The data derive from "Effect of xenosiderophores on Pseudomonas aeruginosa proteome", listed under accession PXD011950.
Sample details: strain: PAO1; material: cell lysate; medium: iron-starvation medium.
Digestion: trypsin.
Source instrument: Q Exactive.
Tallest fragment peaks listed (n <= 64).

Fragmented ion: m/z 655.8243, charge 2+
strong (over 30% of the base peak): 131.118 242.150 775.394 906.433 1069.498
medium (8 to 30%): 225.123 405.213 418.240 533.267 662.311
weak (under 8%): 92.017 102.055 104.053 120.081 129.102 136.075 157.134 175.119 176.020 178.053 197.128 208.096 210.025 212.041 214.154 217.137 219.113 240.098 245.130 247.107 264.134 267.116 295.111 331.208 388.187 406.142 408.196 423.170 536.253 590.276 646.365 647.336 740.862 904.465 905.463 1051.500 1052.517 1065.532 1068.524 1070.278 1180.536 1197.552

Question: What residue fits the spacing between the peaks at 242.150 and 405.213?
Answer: Measured gap 163.063 versus residue mass 163.063: a match to tyrosine (Y).

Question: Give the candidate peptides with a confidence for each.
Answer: LQYMIEDSGVR 99%

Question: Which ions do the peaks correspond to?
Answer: [(1069.498, "y9"), (242.150, "b2"), (906.433, "y8"), (775.394, "y7"), (662.311, "y6"), (418.240, "y4"), (225.123, "b2-NH3"), (405.213, "b3"), (533.267, "y5"), (590.276, "y10-H2O++"), (175.119, "y1"), (1180.536, "y10-NH3"), (136.075, "immonium Y"), (214.154, "a2"), (295.111, "internal YM"), (267.116, "internal YM-CO"), (104.053, "immonium M"), (217.137, "internal MI-CO"), (1197.552, "y10"), (423.170, "internal QYM"), (536.253, "b4"), (331.208, "y3"), (388.187, "b3-NH3"), (408.196, "internal YMI"), (245.130, "internal MI"), (102.055, "immonium E")]

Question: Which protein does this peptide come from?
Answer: PvdL (pvdL, Q9I157), residues 2275 to 2285.